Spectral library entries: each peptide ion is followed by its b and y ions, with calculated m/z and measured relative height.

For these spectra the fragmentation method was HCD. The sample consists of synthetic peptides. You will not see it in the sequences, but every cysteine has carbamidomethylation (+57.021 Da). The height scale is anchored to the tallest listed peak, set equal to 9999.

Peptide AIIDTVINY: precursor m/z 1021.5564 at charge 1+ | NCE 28
840.48/250 [b8+]
726.44/1625 [b7+]
613.36/9999 [b6+]
514.29/7001 [b5+]
413.24/4624 [b4+]
409.21/1374 [y3+]
298.21/1750 [b3+]
296.12/2125 [y2+]
185.13/2250 [b2+]

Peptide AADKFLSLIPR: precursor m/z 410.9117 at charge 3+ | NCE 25
846.47/1600 [b8+]
845.52/1999 [y7+]
733.39/2199 [b7+]
698.46/1899 [y6+]
646.36/1300 [b6+]
585.37/5400 [y5+]
580.35/2300 [y10++]
544.83/2199 [y9++]
533.27/1500 [b5+]
498.34/3999 [y4+]
487.31/700 [y8++]
386.20/600 [b4+]
385.26/5600 [y3+]
367.20/200 [b7++]
293.19/100 [y5++]
272.17/9999 [y2+]
258.11/100 [b3+]
249.67/100 [y4++]
193.13/300 [y3++]
175.12/1400 [y1+]
143.08/1600 [b2+]
136.59/300 [y2++]

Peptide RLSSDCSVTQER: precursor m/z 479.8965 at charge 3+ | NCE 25
905.41/600 [b8+]
879.40/100 [y7+]
806.35/2900 [b7+]
719.37/1800 [y6+]
719.31/900 [b6+]
632.34/2600 [y5+]
559.28/2400 [b5+]
533.27/9999 [y4+]
503.73/600 [b9++]
444.26/300 [b4+]
440.20/300 [y7++]
432.22/1500 [y3+]
403.68/200 [b7++]
360.16/200 [b6++]
357.22/300 [b3+]
316.67/400 [y5++]
304.16/500 [y2+]
280.15/300 [b5++]
270.19/200 [b2+]
267.14/900 [y4++]
175.12/300 [y1+]

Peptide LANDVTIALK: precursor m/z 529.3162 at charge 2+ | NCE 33
944.54/7201 [y9+]
873.50/9999 [y8+]
798.44/600 [b8+]
759.46/3798 [y7+]
644.43/3798 [y6+]
614.31/1500 [b6+]
545.37/5800 [y5+]
444.32/2099 [y4+]
414.20/1200 [b4+]
331.23/4799 [y3+]
299.17/900 [b3+]
260.20/3100 [y2+]
185.13/5800 [b2+]
147.11/7099 [y1+]